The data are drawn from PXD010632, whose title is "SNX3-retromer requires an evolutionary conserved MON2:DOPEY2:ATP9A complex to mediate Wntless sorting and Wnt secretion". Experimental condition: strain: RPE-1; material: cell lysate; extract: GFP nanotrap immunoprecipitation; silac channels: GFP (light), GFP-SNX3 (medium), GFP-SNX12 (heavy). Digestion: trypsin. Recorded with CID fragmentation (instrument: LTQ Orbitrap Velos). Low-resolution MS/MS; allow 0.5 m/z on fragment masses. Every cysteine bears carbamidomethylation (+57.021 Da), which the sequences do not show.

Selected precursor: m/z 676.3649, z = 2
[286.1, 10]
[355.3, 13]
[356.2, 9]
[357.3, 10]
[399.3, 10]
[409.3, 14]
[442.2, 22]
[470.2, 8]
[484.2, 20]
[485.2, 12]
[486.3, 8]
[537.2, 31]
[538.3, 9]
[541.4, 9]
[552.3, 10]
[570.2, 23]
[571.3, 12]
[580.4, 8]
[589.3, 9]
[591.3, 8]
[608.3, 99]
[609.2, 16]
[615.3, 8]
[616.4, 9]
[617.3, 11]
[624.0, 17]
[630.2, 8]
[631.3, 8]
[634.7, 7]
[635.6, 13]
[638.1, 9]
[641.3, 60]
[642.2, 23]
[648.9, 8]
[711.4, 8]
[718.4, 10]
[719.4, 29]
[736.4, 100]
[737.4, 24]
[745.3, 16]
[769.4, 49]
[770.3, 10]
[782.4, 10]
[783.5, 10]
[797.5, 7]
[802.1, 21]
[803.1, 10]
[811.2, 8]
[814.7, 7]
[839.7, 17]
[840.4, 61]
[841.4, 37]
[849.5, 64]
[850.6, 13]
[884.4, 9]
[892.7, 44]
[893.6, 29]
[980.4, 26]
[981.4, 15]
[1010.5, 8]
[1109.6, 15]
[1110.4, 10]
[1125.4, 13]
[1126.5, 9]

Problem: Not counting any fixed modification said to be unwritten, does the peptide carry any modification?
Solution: Yes. Reportable: a heavy SILAC label on R13.

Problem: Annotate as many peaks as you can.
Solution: 399.3 is b4 | 442.2 is y4 | 484.2 is a5 | 570.2 is y5 | 641.3 is y6 | 642.2 is y6 isotope | 711.4 is b7 | 769.4 is y7 | 770.3 is y7 isotope | 782.4 is b8 | 840.4 is y8 | 841.4 is y8 isotope | 1010.5 is y10 | 1125.4 is y11 | 1126.5 is y11 isotope

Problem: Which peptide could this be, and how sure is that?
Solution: LLDGLAQAQAEGR[Label:13C(6)15N(4)]
Match probability: 99%

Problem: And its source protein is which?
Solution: 1-phosphatidylinositol 4,5-bisphosphate phosphodiesterase beta-3 (PLCB3, Q01970), residues 992 to 1004.